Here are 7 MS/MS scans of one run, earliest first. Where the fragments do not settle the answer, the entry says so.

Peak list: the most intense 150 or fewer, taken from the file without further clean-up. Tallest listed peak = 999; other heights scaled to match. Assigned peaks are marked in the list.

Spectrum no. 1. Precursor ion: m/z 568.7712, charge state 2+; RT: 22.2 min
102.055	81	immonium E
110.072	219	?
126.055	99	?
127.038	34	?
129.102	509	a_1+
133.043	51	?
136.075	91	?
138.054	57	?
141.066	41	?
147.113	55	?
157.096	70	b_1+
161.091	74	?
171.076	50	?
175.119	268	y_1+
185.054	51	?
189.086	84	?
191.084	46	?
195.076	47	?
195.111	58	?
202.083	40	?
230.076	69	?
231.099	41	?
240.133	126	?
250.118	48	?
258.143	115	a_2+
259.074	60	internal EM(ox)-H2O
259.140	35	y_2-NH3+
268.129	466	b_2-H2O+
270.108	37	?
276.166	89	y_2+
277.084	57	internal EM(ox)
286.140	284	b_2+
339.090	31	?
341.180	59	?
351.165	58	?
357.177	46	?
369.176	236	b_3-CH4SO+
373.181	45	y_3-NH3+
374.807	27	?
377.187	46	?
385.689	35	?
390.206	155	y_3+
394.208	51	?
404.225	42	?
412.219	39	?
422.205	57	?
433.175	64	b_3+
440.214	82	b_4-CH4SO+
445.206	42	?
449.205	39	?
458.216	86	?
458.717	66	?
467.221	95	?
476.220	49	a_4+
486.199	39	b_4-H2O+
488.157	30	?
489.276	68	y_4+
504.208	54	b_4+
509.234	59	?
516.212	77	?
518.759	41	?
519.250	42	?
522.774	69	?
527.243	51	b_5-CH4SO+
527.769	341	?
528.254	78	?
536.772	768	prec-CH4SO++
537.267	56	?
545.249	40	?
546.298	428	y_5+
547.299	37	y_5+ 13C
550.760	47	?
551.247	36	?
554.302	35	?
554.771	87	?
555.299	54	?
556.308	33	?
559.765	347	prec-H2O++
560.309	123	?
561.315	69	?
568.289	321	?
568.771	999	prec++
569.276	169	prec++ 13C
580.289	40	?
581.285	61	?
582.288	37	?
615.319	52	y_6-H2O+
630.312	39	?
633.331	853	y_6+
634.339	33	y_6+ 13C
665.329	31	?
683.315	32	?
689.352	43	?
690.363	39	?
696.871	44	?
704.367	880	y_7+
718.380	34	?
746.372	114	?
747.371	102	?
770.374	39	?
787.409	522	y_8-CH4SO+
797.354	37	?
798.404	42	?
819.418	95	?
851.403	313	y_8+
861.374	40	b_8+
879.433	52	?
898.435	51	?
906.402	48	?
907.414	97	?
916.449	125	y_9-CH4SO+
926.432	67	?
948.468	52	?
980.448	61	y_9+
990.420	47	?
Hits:
1. (fo)-KEM(ox)ASGVNTR	0.75
2. K(fo)EM(ox)ASGVNTR	0.10
3. something else	0.15

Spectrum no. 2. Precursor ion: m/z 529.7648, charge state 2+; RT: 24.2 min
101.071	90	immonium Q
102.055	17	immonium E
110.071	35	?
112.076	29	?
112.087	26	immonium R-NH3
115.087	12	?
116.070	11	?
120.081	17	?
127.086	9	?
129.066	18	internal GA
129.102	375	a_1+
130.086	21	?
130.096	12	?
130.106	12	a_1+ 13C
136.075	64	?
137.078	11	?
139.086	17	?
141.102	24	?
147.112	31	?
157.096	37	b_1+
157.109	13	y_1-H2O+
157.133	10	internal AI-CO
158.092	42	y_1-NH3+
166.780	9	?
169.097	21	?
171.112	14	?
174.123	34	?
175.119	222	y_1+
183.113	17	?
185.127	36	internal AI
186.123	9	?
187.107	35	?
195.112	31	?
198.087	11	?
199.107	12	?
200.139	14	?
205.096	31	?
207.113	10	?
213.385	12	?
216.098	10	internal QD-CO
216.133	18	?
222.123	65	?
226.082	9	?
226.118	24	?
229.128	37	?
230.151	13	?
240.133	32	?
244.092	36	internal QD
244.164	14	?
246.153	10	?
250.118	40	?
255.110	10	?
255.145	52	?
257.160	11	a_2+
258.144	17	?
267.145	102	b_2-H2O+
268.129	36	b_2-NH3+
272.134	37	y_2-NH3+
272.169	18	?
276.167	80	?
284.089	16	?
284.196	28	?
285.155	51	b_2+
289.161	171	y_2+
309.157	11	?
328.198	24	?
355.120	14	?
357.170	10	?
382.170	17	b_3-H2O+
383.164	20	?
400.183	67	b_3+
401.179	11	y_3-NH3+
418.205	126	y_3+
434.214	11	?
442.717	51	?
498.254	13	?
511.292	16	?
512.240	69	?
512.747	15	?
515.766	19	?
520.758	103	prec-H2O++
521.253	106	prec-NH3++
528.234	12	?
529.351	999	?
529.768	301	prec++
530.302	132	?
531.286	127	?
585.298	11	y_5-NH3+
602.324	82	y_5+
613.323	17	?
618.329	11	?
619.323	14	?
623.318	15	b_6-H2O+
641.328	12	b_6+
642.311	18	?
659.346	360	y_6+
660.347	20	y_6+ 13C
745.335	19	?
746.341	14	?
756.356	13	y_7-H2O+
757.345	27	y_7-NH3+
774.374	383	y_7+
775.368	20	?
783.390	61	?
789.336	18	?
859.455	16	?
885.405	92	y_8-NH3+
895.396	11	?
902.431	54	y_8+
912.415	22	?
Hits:
1. (fo)-KQDGAIENR	0.90

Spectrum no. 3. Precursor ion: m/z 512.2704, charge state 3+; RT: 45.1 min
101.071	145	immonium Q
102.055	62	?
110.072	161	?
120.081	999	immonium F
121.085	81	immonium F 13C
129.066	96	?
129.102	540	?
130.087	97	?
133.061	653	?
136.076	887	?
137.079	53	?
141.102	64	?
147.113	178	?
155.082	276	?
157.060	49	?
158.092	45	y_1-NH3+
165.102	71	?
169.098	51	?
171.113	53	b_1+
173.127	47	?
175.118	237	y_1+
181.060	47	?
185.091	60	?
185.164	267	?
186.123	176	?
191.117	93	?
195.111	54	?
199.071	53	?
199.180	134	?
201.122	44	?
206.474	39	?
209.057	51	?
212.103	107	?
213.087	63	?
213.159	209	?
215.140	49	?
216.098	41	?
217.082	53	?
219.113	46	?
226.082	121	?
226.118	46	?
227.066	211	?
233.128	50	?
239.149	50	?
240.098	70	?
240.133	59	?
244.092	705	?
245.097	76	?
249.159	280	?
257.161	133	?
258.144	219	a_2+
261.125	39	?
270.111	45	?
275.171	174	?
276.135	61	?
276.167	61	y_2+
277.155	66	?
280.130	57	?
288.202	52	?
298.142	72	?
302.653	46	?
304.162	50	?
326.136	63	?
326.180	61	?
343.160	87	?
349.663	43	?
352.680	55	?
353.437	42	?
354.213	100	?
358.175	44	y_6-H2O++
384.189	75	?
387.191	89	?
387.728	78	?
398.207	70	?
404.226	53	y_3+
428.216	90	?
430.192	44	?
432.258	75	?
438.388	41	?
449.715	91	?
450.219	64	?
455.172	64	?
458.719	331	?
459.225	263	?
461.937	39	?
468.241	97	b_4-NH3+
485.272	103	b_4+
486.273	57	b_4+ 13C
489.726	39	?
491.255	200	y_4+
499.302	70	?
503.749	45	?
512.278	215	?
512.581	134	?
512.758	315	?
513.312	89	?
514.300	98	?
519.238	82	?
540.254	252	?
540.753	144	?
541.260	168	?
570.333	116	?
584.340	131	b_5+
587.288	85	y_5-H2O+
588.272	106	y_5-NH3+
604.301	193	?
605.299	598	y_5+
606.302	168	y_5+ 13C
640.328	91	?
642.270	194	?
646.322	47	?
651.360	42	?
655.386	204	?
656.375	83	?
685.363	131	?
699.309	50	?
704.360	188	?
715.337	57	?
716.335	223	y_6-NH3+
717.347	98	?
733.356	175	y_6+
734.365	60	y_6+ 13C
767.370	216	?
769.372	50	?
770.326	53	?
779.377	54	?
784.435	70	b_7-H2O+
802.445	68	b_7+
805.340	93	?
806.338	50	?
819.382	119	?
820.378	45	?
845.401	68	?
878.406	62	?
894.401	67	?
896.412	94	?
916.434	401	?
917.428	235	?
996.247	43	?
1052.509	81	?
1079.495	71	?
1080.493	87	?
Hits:
1. (cam)-IDKAVAFQNSQTR	0.50
2. IDK(cam)AVAFQNSQTR	0.20
3. ID(cam)KAVAFQNSQTR	0.20
4. something else	0.10

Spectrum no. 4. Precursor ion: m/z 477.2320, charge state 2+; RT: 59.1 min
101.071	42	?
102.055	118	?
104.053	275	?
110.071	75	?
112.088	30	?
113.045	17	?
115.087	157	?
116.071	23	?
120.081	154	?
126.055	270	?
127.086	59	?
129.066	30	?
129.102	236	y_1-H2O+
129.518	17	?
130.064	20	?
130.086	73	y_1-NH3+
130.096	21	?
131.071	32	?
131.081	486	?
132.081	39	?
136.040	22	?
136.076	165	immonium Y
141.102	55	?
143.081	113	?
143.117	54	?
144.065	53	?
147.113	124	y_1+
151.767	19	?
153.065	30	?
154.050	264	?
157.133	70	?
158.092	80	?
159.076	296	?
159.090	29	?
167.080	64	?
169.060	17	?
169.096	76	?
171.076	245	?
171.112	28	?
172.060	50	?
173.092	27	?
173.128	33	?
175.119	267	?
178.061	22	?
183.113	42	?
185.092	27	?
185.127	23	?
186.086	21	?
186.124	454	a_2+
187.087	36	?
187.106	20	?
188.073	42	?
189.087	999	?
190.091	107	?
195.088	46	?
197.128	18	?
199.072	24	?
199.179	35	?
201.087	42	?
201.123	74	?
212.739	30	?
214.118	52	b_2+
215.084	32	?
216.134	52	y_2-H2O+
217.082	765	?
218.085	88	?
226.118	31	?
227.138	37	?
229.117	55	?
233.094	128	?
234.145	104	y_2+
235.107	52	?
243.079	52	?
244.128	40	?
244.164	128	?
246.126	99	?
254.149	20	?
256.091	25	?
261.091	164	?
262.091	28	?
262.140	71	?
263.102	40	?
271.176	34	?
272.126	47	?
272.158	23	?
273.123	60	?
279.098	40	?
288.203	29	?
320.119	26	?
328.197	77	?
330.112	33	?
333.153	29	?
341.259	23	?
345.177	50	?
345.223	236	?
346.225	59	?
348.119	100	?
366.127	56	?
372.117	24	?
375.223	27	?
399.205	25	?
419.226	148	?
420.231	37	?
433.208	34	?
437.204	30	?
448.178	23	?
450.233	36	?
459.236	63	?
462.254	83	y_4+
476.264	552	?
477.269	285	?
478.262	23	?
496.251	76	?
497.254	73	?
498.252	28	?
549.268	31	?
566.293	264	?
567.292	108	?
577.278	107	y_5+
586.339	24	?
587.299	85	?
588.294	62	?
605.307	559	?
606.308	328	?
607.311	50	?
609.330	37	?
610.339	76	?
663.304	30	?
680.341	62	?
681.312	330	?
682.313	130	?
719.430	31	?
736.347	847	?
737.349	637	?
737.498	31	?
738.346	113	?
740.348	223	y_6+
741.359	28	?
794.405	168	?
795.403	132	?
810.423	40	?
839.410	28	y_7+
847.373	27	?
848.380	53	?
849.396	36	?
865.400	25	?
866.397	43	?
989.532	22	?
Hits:
1. NVYDS(fo)ISK	0.20
2. NVYDSIS(fo)K	0.20
3. something else	0.60

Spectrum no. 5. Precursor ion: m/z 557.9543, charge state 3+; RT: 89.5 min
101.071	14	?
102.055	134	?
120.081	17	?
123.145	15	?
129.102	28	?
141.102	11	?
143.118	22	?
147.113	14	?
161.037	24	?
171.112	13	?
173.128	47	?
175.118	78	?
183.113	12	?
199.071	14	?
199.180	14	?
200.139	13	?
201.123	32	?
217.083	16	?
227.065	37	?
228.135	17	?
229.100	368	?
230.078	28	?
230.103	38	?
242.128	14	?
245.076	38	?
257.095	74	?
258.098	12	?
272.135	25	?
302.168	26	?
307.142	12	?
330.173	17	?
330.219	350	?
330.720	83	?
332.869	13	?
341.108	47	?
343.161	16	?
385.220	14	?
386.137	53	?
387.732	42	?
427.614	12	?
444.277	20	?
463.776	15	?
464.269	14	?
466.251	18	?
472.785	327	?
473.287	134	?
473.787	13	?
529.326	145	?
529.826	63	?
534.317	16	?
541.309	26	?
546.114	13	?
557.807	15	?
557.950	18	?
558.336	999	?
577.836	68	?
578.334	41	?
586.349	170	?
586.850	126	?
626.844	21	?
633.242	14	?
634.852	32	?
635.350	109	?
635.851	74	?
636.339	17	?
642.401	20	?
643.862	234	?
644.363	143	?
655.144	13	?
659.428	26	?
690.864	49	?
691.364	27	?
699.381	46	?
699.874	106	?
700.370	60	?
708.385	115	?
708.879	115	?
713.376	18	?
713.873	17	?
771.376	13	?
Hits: no reliable match

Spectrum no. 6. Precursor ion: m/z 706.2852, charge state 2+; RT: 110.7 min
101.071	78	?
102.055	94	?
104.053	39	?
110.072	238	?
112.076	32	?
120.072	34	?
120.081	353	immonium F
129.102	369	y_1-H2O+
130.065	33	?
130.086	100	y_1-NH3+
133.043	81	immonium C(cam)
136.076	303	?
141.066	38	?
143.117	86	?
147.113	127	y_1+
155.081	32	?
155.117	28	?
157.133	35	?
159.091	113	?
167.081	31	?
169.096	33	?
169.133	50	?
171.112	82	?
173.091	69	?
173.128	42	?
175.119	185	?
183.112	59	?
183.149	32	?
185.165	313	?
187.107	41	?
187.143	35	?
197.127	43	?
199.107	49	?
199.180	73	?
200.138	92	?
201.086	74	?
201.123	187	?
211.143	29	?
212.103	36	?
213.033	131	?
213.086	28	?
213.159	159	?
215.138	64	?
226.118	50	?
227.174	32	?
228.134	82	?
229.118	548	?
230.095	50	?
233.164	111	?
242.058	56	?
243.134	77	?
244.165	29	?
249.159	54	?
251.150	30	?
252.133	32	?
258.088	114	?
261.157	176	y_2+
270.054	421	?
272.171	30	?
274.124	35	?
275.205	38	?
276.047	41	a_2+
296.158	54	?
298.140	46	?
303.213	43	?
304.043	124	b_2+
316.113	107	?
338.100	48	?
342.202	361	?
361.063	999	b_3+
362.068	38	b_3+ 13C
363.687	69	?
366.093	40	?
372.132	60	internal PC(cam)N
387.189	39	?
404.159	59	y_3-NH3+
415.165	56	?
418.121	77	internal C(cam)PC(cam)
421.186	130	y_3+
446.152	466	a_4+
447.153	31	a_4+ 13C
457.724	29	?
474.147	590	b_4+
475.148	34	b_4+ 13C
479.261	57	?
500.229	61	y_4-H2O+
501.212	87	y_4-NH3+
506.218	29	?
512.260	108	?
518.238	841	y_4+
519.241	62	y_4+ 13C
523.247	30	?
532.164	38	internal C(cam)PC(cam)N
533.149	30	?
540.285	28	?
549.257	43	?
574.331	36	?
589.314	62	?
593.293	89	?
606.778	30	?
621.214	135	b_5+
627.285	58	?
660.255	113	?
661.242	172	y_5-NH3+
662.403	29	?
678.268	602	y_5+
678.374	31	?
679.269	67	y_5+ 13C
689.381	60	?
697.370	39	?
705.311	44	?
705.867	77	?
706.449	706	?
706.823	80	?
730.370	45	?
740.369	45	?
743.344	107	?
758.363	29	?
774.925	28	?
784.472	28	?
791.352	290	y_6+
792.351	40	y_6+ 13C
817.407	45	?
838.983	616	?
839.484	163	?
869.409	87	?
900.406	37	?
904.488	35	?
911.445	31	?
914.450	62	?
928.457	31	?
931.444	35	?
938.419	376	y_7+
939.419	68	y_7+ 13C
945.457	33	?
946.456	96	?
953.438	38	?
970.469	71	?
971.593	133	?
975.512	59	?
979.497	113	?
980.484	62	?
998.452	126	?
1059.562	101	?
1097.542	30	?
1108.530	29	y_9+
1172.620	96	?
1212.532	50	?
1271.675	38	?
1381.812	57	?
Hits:
1. C(pyrocam)C(cam)GLFIC(cam)PC(cam)NK	0.90

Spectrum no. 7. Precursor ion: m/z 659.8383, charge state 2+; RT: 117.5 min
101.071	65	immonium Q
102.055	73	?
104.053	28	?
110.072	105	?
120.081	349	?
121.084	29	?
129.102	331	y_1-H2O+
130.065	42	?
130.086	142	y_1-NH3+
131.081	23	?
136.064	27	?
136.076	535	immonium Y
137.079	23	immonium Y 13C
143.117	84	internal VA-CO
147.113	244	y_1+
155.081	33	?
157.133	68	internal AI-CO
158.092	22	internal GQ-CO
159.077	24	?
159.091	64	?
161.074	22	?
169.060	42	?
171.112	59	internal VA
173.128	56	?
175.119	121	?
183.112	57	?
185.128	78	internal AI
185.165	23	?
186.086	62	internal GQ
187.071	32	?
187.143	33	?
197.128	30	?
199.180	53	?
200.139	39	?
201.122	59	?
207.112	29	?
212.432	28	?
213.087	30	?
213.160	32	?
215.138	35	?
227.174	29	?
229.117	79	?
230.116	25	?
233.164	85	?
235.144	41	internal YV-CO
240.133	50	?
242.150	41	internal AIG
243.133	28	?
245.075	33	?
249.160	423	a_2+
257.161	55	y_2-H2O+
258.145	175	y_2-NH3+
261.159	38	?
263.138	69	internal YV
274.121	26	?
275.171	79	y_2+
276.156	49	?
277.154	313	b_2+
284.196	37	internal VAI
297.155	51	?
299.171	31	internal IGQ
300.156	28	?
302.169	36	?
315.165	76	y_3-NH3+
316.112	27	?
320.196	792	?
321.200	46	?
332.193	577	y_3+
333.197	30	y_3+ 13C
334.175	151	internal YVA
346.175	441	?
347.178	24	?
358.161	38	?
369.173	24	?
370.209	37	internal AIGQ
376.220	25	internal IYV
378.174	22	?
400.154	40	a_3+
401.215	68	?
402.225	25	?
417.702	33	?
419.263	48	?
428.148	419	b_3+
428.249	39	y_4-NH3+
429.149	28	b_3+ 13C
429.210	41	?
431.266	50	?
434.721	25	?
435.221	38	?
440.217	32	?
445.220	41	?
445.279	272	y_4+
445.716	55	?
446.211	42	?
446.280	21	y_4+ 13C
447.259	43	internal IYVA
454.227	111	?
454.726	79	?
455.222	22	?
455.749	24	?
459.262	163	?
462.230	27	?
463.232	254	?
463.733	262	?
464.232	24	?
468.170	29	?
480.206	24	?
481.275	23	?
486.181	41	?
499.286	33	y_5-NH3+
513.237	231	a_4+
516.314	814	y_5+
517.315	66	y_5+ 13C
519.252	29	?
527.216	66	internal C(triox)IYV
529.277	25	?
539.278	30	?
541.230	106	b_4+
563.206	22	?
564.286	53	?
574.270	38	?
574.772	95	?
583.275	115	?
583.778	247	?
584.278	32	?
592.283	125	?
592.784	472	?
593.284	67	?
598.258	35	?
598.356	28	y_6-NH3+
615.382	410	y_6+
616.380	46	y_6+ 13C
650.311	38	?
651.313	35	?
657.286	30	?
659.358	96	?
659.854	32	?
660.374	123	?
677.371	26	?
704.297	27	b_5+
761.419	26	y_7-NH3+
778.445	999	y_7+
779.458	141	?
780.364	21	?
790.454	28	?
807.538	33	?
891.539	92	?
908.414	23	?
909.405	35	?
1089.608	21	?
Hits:
1. LYC(triox)IYVAIGQK	0.90

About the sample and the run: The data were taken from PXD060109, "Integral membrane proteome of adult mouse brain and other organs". The sample analysed here came from Mus musculus. Recorded for this sample: genotype: wild type; material: forebrain; extract: integral membrane fraction (carbonate-extracted); time: adult. The digestion used trypsin.